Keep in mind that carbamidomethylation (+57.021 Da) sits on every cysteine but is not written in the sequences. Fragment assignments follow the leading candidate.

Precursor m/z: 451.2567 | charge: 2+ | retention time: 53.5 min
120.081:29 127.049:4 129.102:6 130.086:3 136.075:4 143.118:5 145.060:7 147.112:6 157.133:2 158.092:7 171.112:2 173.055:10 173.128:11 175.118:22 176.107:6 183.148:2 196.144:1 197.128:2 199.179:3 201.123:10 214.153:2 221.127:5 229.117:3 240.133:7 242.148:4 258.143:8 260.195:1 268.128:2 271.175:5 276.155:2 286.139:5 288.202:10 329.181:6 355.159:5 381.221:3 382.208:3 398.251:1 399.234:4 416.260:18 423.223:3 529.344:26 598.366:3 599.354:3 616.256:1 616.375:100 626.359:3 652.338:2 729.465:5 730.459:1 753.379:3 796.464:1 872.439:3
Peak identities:
175.118,y1 +R
288.202,y2 +L
416.260,y3 +Q
529.344,y4 +L
616.375,y5 +S
729.465,y6 +L
173.055,b2 +DG
286.139,b3 +L
158.092,y1-NH3
271.175,y2-NH3
398.251,y3-H2O
399.234,y3-NH3
598.366,y5-H2O
599.354,y5-NH3
268.128,b3-H2O
355.159,b4-H2O
145.060,a2
258.143,a3
143.118,internal-GL-CO
171.112,internal-GL
173.128,internal-LS-CO
201.123,internal-LS
214.153,internal-LQ-CO
242.148,internal-LQ
329.181,internal-SLQ
Candidates:
1. DGLSLQLR | 99%
Formula: C38H68N12O13; Theoretical neutral mass: 900.5029 Da; Bond coverage: 6 of 7; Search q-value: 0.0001; Protein match: Ral GTPase-activating protein subunit alpha-1 (Ralgapa1, Q6GYP7); Position in protein: 1654-1661; Taxon: Mus musculus; Neutral mass: 900.499 Da

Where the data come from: The origin of the sample is Mus musculus. Proteomic profiling of mouse male germ cells isolated at nine sub-stages of spermatogenesis, from spermatogonia through meiosis to round spermatids. Each sample's peptides were split into five high-pH fractions and each fraction was analysed three times. Sample conditions: material: male germ cells; fraction: fraction 2. Digested with trypsin. Data were collected with HCD fragmentation on Q Exactive HF.